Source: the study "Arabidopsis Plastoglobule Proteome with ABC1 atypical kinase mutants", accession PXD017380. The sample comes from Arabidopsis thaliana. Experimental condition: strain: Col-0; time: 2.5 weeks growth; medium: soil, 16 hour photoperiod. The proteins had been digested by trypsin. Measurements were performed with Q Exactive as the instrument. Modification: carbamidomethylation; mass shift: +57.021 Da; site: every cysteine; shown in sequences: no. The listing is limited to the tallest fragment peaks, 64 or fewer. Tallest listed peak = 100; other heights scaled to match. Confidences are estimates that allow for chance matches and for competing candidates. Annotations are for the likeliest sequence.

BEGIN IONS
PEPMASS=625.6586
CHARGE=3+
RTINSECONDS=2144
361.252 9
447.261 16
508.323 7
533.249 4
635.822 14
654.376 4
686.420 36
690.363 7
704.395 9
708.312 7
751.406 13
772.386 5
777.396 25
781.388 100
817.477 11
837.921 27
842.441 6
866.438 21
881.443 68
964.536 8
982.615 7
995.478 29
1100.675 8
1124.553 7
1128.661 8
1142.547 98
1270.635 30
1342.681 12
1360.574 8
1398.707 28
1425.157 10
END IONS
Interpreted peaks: 781.388 y13++ | 1142.547 y9 | 881.443 y15++ | 1270.635 y10 | 995.478 y8 | 1398.707 y12 | 837.921 y14++ | 866.438 y7 | 635.822 y10++ | 751.406 y6 | 361.252 y3 | 508.323 y4 | 1124.553 b10 | 772.386 y13-H2O++
Peptide call: ISIYGAKFEDENFTLK [99%]
PTMs: none | Theoretical neutral mass: 1873.9462 Da | Share of listed intensity explained: 71% | Bond coverage: 11 of 15 | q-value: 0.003 | Precursor neutral mass: 1873.954 Da | Specificity: one end was not made by the enzyme | Stretches of unproven order: G5-A6, E11-N12, T14-K16